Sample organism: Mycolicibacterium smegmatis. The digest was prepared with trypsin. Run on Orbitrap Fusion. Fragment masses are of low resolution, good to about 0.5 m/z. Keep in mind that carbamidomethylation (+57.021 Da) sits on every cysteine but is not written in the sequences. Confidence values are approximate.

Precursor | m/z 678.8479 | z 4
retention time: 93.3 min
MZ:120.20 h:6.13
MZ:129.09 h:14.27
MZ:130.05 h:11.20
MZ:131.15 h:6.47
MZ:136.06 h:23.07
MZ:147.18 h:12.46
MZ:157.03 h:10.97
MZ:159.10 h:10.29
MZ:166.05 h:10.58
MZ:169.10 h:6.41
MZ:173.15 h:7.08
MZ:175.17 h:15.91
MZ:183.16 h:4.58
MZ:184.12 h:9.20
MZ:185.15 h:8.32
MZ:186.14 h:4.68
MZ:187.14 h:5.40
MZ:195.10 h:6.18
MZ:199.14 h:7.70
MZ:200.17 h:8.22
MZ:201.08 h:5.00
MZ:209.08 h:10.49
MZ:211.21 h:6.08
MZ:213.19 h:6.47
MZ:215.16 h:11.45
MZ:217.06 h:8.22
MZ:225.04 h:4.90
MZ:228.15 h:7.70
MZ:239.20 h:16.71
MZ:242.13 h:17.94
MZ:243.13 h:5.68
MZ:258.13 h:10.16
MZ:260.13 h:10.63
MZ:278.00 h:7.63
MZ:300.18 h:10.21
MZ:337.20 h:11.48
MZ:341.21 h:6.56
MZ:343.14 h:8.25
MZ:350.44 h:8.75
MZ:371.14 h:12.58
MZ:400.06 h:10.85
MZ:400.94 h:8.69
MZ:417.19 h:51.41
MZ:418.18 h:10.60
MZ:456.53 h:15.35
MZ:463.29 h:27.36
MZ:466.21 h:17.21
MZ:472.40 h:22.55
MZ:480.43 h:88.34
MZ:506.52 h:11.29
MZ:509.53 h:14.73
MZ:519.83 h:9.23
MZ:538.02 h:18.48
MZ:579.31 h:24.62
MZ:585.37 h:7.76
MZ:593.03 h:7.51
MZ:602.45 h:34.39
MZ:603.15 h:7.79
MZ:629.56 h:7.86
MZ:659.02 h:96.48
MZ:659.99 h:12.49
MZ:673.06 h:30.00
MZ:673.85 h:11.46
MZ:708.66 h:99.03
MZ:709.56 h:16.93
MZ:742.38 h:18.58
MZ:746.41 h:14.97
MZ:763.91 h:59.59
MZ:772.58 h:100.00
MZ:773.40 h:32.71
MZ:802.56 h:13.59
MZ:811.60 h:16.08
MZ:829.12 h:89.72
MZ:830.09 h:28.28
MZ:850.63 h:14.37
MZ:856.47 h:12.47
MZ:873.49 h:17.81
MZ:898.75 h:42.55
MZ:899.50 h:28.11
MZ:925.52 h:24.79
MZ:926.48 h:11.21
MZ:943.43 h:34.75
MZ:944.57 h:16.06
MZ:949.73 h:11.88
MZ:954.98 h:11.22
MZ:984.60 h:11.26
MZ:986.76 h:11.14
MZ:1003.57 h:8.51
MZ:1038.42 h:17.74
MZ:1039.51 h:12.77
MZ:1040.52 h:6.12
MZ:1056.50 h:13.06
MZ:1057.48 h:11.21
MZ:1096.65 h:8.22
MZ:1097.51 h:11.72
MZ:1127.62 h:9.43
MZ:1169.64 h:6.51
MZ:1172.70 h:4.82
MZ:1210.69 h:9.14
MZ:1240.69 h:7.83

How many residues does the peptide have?
Its length is 24 residues.

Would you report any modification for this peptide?
Modifications to report: none.

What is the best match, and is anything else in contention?
AHQEIYNSLLQVLEDGRLTDGQGR
Certainty: very high, 99%

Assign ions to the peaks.
136.06 (immonium Y), 169.10 (b3²⁺), 175.17 (y1), 209.08 (b2), 215.16 (y2-NH3), 337.20 (b3), 343.14 (y3-NH3), 417.19 (y4), 418.18 (y4 M+1), 466.21 (b4), 472.40 (b8²⁺), 480.43 (y9²⁺), 538.02 (y10²⁺), 579.31 (b5), 585.37 (b10²⁺), 602.45 (y11²⁺), 659.02 (y12²⁺), 708.66 (y13²⁺), 742.38 (b6), 746.41 (y7), 772.58 (y14²⁺), 829.12 (y15²⁺), 856.47 (b7), 943.43 (b8), 944.57 (b8 M+1), 1056.50 (b9), 1169.64 (b10)

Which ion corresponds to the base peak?
What appears at m/z 772.58 is y14²⁺, namely the last 14 residues (QVLEDGRLTDGQGR), charge 2+.

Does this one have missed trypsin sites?
Missed sites: 1, after R17.

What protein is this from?
ATP-dependent Clp protease ATP-binding subunit ClpC1 (clpC1, A0R574), residues 630 to 653.

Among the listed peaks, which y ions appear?
y1, y4, y7, y9, y10, y11, y12, y13, y14 and y15.